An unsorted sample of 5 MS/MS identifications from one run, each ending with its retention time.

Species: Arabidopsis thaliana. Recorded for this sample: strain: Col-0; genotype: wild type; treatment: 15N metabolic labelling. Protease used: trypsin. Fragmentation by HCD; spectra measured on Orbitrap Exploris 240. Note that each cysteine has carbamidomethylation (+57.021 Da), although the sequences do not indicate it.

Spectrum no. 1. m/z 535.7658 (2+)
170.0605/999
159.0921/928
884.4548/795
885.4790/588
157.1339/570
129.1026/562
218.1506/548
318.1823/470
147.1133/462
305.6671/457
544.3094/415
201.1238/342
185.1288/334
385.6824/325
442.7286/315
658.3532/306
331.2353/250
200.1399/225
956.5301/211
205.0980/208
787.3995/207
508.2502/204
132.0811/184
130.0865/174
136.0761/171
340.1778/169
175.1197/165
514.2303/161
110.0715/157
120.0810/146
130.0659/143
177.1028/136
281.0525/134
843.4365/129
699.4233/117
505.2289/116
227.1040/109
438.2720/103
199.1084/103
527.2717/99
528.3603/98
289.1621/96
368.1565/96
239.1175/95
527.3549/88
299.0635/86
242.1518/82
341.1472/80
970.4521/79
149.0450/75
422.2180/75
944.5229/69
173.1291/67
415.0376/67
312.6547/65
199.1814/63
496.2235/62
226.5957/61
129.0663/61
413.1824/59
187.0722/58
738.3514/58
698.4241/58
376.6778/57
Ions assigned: y1 +K at 147.1133, y5 at 544.3094, y6 +N at 658.3532, y7 +E at 787.3995, y8 +P at 884.4548, y8++ at 442.7286, b3 +WPE at 413.1824, y1-H2O at 129.1026, y1-NH3 at 130.0865, int(PEN) at 341.1472, W immonium at 159.0921
Suggested sequence: WPENPSNVK
Chance of being right: 99%
Likely also present: LAGEGNPVLAK, 2+, precursor 534.81. Ions: b2 at 185.1288, y2 at 218.1506, b3 at 242.1518, y3 at 331.2353, y5 at 527.3549, y7 at 698.4241
tR = 23.0 min

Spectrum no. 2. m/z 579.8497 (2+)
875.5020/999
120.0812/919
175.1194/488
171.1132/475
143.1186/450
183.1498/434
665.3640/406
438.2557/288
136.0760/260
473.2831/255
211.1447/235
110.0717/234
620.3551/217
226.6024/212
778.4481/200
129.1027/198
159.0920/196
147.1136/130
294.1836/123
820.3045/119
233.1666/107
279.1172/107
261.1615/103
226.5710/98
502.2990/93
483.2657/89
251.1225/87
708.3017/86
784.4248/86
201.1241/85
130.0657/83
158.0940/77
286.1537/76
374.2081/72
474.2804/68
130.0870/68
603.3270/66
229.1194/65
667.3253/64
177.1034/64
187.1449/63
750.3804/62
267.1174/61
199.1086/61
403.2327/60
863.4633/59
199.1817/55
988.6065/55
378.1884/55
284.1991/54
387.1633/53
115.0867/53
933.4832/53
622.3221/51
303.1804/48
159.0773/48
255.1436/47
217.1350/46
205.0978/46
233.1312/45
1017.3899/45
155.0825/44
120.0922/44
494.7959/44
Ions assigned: y1 +R at 175.1194, y3 +LD at 403.2327, y4 +V at 502.2990, y5 +Y at 665.3640, y6 +L at 778.4481, y7 +P at 875.5020, y7++ at 438.2557, y8++ +I at 494.7959, b2 +AV at 171.1132, b3 +I at 284.1991, y1-NH3 at 158.0940, a2 at 143.1186, int(PLY) at 374.2081, Y immonium at 136.0760
Suggested sequence: AVIPLYVLDR
Chance of being right: 99%
tR = 58.8 min

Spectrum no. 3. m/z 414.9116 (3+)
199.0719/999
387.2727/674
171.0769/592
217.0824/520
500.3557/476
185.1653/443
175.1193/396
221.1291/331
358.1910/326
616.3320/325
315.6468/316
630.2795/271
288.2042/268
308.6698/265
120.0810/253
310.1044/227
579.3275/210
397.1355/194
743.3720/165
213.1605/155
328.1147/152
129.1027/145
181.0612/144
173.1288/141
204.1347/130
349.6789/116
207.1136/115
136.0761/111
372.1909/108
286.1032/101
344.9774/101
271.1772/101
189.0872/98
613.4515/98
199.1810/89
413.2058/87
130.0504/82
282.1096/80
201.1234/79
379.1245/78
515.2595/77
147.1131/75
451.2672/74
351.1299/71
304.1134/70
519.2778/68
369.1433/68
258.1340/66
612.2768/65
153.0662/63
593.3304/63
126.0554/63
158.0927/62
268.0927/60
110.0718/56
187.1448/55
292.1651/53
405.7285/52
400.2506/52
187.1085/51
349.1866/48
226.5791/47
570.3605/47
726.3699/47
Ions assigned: y1 +R at 175.1193, y2 +I at 288.2042, y3 +V at 387.2727, y4 +L at 500.3557, y5 +L at 613.4515, b4 at 515.2595, b4++ at 258.1340, b5 +D at 630.2795, b5++ at 315.6468, b6 +L at 743.3720, b6++ at 372.1909, y1-NH3 at 158.0927, y2-NH3 at 271.1772, b5-H2O at 612.2768
Suggested sequence: DRKDDLLVIR
Chance of being right: 99%
tR = 26.4 min

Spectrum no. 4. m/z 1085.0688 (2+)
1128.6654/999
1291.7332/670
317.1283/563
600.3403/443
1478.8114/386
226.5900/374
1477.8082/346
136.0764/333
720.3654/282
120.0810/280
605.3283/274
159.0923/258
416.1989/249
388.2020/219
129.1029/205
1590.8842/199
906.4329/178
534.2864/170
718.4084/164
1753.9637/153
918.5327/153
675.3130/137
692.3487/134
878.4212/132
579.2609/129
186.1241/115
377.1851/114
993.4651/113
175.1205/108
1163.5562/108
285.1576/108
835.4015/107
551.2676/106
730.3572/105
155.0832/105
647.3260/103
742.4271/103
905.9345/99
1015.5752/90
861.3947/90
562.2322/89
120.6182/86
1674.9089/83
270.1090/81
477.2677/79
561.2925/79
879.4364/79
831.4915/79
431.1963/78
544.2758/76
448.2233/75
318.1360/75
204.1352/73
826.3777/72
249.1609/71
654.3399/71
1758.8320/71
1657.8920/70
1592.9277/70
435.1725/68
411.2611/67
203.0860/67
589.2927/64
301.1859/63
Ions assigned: y5 at 477.2677, y6 +G at 534.2864, y7 +A at 605.3283, y8 +I at 718.4084, y9 +I at 831.4915, y10 +S at 918.5327, y12 +PL at 1128.6654, y13 +Y at 1291.7332, y14 +W at 1477.8082, y15 +L at 1590.8842, y16 +Y at 1753.9637, b2 +MA at 203.0860, b3 +N at 317.1283, b4 +V at 416.1989, b5 +Y at 579.2609, b6 +L at 692.3487, b7 +W at 878.4212, y1-H2O at 129.1029, y3-H2O at 301.1859, b5-NH3 at 562.2322, b6-NH3 at 675.3130, b7-NH3 at 861.3947, a4 at 388.2020, a5 at 551.2676, int(ANV) at 285.1576, int(NVY) at 377.1851, int(PLSI) at 411.2611, int(ANVY) at 448.2233, Y immonium at 136.0764, W immonium at 159.0923, y14 isotope at 1478.8114
Suggested sequence: MANVYLWYPLSIIAGGTTAK
Chance of being right: 90%
tR = 91.9 min

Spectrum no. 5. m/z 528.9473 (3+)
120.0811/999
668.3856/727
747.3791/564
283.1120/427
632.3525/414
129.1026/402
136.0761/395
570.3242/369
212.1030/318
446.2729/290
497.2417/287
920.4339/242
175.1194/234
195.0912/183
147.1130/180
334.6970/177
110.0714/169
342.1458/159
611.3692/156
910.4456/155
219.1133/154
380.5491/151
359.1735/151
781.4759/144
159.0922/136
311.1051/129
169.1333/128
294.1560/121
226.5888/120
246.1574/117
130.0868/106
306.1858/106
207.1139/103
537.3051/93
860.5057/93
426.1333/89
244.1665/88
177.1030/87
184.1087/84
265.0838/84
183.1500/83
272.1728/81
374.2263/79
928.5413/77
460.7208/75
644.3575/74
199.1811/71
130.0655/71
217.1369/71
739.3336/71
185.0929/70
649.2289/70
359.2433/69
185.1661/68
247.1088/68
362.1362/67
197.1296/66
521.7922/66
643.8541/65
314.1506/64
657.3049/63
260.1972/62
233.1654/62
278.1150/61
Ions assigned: y1 +R at 175.1194, y2 +P at 272.1728, y5 +PNK at 611.3692, y5++ at 306.1858, y6 +G at 668.3856, y6++ at 334.6970, y7 +I at 781.4759, y8 +F at 928.5413, y9++ +N at 521.7922, y10++ +P at 570.3242, y11++ +F at 643.8541, b2 +NP at 212.1030, b6 at 657.3049, a2 at 184.1087, int(FPN) at 359.1735, F immonium at 120.0811, y11++ isotope at 644.3575
Suggested sequence: NPSFPNFIGPNKPR
Chance of being right: 99%
Likely also present: M[+15.9949]YDWSLAR, 2+, precursor 529.24. Ions: y2 at 246.1574, b2 at 311.1051, y3 at 359.2433, b3 at 426.1333, y4 at 446.2729, y5 at 632.3525, y6 at 747.3791, y7 at 910.4456
tR = 35.5 min